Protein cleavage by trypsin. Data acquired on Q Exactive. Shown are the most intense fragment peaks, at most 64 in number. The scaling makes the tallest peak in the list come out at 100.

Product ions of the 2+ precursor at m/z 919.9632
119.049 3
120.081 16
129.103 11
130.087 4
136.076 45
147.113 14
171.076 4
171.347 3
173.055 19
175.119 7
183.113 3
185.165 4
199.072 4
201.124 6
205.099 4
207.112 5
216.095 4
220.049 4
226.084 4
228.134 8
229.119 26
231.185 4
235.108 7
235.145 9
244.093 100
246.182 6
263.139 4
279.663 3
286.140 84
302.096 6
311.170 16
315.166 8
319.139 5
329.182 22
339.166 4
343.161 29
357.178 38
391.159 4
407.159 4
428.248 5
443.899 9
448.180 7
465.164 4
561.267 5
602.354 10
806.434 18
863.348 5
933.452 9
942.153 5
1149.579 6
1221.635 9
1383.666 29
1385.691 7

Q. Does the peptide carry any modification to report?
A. Modifications to report: none.

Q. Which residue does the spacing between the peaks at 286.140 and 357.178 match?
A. Spacing 71.038 -> alanine (A), residue mass 71.037.

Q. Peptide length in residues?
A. 17 amino acid residues.

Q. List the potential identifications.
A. IDGAVYADDIGFNEIVK (confidence 99%)

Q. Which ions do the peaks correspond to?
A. y_1 147.113, y_2 246.182, y_5 602.354, y_7 806.434, y_10 1149.579, b_2 229.119, b_3 286.140, b_4 357.178, y_1-H2O 129.103, y_1-NH3 130.087, b_4-H2O 339.166, a_2 201.124, a_4 329.182, internal-DG 173.055, internal-GF 205.099, internal-YA-CO 207.112, internal-NE-H2O 226.084, internal-GAV 228.134, internal-YA 235.108, internal-VY-CO 235.145, internal-NE 244.093, internal-VY 263.139, internal-ADD 302.096, internal-GFN 319.139, internal-DGAV 343.161, internal-FNE 391.159, internal-GFNE 448.180, internal-YADD 465.164, imm F 120.081, imm Y 136.076